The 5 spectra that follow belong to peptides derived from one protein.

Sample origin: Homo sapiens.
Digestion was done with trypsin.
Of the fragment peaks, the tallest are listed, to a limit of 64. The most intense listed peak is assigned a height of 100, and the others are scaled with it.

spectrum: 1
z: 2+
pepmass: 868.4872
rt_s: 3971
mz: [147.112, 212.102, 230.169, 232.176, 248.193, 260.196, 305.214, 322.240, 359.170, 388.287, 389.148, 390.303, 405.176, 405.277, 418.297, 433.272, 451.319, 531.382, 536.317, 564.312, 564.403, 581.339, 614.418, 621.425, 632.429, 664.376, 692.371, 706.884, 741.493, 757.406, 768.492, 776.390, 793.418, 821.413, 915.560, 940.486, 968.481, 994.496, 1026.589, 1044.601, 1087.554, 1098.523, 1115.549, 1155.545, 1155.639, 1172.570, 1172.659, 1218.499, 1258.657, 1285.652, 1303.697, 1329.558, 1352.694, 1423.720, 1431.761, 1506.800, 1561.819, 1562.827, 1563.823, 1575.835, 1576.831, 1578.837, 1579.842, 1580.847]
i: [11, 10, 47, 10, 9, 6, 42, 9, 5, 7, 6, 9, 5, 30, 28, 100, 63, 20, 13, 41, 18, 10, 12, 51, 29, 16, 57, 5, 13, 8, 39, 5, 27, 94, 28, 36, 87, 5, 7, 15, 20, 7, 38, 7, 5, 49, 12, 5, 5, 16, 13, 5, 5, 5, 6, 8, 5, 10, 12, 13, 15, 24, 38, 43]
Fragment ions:
m/z 433.272: b1
m/z 821.413: b4
m/z 968.481: b5
m/z 451.319: y1
m/z 692.371: b3
m/z 621.425: y3
m/z 1172.570: b7
m/z 305.214: cleaved tag
m/z 564.312: b2
m/z 768.492: y4
m/z 1115.549: b6
m/z 940.486: a5
m/z 405.277: a1
m/z 915.560: y5
m/z 793.418: a4
m/z 1087.554: a6
m/z 564.403: y2
m/z 664.376: a3
m/z 1285.652: b8
m/z 1044.601: y6
m/z 536.317: a2
m/z 1303.697: y8
m/z 1172.659: y7
m/z 1026.589: y6-H2O
m/z 1155.545: b7-NH3
m/z 1098.523: b6-NH3
m/z 389.148: MQE internal
m/z 405.176: QEF internal
m/z 1155.639: y7-NH3
ID: (+304.21)-QMQEFFGLK(+304.21), almost certain, 99%

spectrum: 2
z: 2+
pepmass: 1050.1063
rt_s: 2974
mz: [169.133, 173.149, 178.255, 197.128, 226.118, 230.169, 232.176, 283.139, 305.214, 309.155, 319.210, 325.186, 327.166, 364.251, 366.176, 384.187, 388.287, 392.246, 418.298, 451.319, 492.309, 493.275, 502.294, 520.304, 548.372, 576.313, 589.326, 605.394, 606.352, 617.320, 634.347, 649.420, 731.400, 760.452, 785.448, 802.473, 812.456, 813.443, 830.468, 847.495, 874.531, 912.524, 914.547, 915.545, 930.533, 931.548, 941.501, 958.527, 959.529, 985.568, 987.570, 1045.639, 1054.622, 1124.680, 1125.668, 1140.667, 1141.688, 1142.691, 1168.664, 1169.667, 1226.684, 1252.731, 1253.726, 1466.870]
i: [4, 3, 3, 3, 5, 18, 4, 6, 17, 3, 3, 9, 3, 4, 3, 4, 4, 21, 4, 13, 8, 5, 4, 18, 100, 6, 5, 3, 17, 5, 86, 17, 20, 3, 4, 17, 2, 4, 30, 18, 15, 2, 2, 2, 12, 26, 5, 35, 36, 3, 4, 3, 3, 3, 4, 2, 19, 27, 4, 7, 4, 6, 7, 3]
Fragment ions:
m/z 548.372: y2
m/z 634.347: b3
m/z 959.529: b6 13C
m/z 958.527: b6
m/z 830.468: b5
m/z 1142.691: y8 13C
m/z 931.548: y6
m/z 392.246: b1
m/z 731.400: b4
m/z 1141.688: y8
m/z 520.304: b2
m/z 802.473: a5
m/z 649.420: y3
m/z 305.214: cleaved tag
m/z 606.352: a3
m/z 874.531: y5
m/z 451.319: y1
m/z 930.533: a6
m/z 325.186: PVQ internal
m/z 492.309: a2
m/z 1253.726: y9-NH3 13C
m/z 1252.731: y9-NH3
m/z 283.139: GPQ internal
m/z 226.118: QP internal
m/z 493.275: PIGPQ internal
m/z 941.501: b6-NH3
m/z 617.320: b3-NH3
m/z 813.443: b5-NH3
m/z 364.251: a1
m/z 502.294: b2-H2O
m/z 1168.664: b8
m/z 384.187: GPQT internal
m/z 169.133: PV-CO internal
m/z 760.452: y4-NH3
m/z 309.155: PQT-H2O internal
m/z 197.128: PV internal
m/z 327.166: PQT internal
m/z 1140.667: a8
m/z 812.456: b5-H2O
ID: (+304.21)-SQNPVQPIGPQTPK(+304.21), almost certain, 99%

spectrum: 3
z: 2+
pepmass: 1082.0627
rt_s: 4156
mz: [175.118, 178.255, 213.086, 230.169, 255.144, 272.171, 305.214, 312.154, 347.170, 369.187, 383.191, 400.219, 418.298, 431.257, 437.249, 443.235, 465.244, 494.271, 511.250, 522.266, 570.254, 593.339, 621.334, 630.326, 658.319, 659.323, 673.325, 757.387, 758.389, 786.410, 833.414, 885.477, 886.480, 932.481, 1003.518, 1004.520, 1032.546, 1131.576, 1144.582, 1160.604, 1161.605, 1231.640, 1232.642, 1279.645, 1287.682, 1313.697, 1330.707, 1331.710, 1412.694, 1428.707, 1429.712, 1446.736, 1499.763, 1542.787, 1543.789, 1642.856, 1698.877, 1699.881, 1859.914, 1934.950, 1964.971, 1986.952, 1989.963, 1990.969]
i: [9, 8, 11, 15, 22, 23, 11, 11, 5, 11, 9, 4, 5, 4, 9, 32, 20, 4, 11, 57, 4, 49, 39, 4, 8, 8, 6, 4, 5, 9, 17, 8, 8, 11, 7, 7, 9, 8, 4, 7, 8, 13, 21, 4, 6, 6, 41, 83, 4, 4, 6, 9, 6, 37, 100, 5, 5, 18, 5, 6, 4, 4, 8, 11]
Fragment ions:
m/z 522.266: b2
m/z 593.339: a3
m/z 1330.707: y12
m/z 621.334: b3
m/z 1542.787: y14
m/z 443.235: y4
m/z 272.171: y2
m/z 255.144: y2-NH3
m/z 465.244: b1
m/z 833.414: b5
m/z 1231.640: y11
m/z 511.250: PDVAQ internal
m/z 369.187: y3-NH3
m/z 932.481: b6
m/z 213.086: PD internal
m/z 305.214: cleaved tag
m/z 312.154: VPD internal
m/z 383.191: PDVA internal
m/z 786.410: y7
m/z 437.249: a1
m/z 175.118: y1
m/z 1032.546: y9
m/z 1131.576: b8
m/z 1161.605: y10 13C
m/z 886.480: y8 13C
m/z 885.477: y8
m/z 658.319: PDVAQF internal
m/z 1160.604: y10
m/z 1004.520: b7 13C
m/z 1003.518: b7
m/z 673.325: y6
m/z 1429.712: y13-NH3 13C
m/z 347.170: AQF internal
m/z 1698.877: y16
m/z 494.271: a2
m/z 1428.707: y13-NH3
ID: (+304.21)-C(+57.02)GVPDVAQFVLTEGNPR, almost certain, 99%

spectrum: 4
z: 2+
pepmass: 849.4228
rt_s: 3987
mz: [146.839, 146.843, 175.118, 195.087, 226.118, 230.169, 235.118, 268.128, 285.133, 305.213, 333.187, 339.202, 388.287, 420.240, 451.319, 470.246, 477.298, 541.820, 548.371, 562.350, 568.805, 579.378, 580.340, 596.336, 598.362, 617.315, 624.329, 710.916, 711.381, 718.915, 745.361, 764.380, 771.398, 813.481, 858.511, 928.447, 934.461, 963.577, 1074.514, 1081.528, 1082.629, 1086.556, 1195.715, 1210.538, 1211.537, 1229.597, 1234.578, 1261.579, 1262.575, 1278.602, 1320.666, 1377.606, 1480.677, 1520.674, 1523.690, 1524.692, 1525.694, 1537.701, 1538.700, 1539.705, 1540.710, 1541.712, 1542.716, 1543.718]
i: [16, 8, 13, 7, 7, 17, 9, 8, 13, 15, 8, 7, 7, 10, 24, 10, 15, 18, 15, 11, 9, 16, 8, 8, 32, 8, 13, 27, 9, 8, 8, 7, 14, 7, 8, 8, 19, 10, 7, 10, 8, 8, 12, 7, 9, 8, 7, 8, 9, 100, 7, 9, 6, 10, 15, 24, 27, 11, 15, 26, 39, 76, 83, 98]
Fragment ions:
m/z 1278.602: y10
m/z 934.461: b5
m/z 305.213: cleaved tag
m/z 771.398: b4
m/z 175.118: y1
m/z 624.329: b3
m/z 1081.528: b6
m/z 470.246: y4
m/z 420.240: b1
m/z 1262.575: y10-NH3 13C
m/z 1261.579: y10-NH3
m/z 333.187: y3
m/z 617.315: y5
m/z 596.336: a3
m/z 1074.514: y8
m/z 764.380: y6
ID: (+304.21)-DGFFYFFHGTR, almost certain, 99%

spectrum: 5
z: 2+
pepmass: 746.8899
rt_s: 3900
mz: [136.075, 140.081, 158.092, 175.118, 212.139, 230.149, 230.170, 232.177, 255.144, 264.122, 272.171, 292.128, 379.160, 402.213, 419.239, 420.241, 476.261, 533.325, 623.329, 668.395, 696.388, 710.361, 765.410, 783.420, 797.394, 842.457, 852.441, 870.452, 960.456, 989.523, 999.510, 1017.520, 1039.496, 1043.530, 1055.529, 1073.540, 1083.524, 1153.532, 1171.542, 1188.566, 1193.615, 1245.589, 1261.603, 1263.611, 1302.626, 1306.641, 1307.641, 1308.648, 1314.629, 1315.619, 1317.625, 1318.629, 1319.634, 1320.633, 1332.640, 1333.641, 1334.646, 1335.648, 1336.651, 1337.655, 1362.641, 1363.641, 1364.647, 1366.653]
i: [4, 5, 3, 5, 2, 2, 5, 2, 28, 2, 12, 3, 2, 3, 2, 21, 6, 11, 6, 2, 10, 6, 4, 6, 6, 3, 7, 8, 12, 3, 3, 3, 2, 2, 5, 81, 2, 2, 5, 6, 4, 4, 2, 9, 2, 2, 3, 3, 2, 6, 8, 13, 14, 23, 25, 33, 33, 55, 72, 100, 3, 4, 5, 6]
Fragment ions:
m/z 1073.540: y9
m/z 255.144: y2-NH3
m/z 420.241: b1
m/z 272.171: y2
m/z 960.456: y8
m/z 533.325: b2
m/z 696.388: b3
m/z 870.452: b5
m/z 852.441: b5-H2O
m/z 797.394: y7
m/z 710.361: y6
m/z 623.329: y5
m/z 783.420: b4
m/z 476.261: y4
m/z 175.118: y1
m/z 1055.529: y9-H2O
m/z 765.410: b4-H2O
m/z 136.075: immonium Y
m/z 158.092: y1-NH3
m/z 402.213: y3-NH3
m/z 1017.520: b6
m/z 292.128: SFG internal
m/z 842.457: a5
m/z 989.523: a6
m/z 999.510: b6-H2O
m/z 668.395: a3
m/z 419.239: y3
m/z 379.160: SSFG internal
ID: (+304.21)-DIYSSFGFPR, almost certain, 99%

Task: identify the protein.
Interstitial collagenase (MMP1, P03956).

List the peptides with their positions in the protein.
QMQEFFGLK (66-74), CGVPDVAQFVLTEGNPR (92-108), SQNPVQPIGPQTPK (263-276), DIYSSFGFPR (363-372), DGFFYFFHGTR (433-443).

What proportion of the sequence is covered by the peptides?
61 of its 469 residues (13%).